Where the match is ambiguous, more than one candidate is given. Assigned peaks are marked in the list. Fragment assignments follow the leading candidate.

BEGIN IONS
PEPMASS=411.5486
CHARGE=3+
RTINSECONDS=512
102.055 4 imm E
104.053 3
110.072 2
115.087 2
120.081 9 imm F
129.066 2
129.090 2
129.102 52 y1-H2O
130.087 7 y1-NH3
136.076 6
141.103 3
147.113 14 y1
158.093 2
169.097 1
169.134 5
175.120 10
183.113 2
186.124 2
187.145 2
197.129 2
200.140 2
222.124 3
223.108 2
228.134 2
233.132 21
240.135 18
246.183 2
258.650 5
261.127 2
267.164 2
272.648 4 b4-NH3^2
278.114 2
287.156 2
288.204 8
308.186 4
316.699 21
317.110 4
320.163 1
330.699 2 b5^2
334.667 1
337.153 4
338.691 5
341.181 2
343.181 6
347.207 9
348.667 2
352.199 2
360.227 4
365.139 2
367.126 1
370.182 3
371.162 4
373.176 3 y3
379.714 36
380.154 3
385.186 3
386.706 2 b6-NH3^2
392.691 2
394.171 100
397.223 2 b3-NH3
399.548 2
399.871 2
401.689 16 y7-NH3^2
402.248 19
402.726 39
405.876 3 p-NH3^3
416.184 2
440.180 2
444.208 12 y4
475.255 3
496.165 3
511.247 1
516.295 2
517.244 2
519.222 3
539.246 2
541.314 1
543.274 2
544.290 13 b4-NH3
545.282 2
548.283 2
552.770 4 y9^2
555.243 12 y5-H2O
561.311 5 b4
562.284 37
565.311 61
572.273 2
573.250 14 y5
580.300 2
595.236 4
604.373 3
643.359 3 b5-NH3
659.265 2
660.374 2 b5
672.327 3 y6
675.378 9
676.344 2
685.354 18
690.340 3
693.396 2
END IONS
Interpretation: KREFVEAN[Ammonia-loss]EK (confidence 70%) / something else (confidence 30%)

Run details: Organisms in this study: Nitratidesulfovibrio vulgaris str. Hildenborough and Methanococcus maripaludis S2. Conditions of this sample: treatment: monoculture; material: whole cells; medium: CCMA medium, anaerobic, 37 °C; time: stationary phase. The peptides result from digestion with trypsin. Run on Orbitrap Exploris 480, fragmented with HCD.